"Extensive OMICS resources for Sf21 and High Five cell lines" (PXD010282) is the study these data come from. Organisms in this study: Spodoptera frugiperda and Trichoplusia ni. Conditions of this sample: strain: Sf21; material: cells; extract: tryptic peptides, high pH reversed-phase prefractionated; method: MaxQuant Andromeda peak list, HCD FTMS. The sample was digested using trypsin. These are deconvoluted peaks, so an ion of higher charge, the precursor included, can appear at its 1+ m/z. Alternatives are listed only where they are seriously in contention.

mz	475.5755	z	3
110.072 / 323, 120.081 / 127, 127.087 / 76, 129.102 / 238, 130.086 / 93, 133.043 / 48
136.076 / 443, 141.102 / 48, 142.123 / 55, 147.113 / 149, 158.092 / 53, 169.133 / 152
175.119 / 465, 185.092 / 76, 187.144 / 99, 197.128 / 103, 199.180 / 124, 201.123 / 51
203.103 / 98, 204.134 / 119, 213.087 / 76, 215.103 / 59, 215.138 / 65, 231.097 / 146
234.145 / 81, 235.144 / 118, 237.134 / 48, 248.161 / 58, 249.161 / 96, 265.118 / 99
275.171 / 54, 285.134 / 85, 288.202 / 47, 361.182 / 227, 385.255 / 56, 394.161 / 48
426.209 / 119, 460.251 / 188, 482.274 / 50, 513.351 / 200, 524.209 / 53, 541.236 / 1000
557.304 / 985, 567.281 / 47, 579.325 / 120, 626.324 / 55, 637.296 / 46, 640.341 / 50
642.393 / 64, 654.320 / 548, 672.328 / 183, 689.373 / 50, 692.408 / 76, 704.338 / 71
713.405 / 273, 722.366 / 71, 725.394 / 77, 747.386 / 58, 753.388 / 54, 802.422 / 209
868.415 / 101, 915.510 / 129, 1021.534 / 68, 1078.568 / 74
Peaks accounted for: y_1-17 at 158.092, internal-PV-28 at 169.133, y_1 at 175.119, internal-PD-28 at 185.092, internal-PV at 197.128, internal-PD at 213.087, internal-VD at 215.103, y_3 at 361.182, b_4 at 426.209, y_4 at 460.251, b_5-17 at 524.209, b_5 at 541.236, y_5 at 557.304, a_6 at 626.324, b_6-17 at 637.296, b_6 at 654.320, y_6 at 672.328, a_7 at 725.394, b_7 at 753.388, b_8 at 868.415
Interpretation: RGPDDLVDPVADR (confidence 0.99)
Formula: C59H97N19O22 | Calculated monoisotopic mass: 1423.7056 Da | Error: -0.6 ppm | Bonds covered: 8 of 12 | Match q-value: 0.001 | Precursor neutral mass: 1423.705 Da